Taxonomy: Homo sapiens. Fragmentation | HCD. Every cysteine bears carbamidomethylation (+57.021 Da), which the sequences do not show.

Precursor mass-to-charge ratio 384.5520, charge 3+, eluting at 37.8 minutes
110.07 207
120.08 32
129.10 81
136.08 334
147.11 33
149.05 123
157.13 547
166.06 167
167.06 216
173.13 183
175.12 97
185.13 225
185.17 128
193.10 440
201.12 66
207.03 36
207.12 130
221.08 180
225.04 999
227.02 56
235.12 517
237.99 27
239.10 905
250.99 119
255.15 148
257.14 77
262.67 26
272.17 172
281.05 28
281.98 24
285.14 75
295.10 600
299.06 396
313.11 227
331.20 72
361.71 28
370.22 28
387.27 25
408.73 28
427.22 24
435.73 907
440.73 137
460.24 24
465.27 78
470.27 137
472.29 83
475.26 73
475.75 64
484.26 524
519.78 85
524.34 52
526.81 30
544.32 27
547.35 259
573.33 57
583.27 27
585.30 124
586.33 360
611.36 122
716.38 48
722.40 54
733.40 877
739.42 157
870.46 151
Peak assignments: y1 at 175.12, y2 at 272.17, y4 at 472.29, y5 at 586.33, y6 at 733.40, y7 at 870.46, y7++ at 435.73, y8++ at 484.26, y9++ at 519.78, b2 at 185.13, y2-NH3 at 255.15, y6-NH3 at 716.38, y7-NH3++ at 427.22, y8-H2O++ at 475.26, y8-NH3++ at 475.75, a2 at 157.13, internal PHFNS at 583.27, Imm-H at 110.07, Imm-F at 120.08
Best candidate: LAPHFNSLPR
Probability correct: 99%
Modifications: none | Calculated monoisotopic mass: 1150.6247 Da | Error: +8.2 ppm | Cleavages seen: 8 of 9 | From protein: Thioredoxin domain-containing protein 15 (TXNDC15, Q96J42) | Residues: 226-235 | Protein's organism: Homo sapiens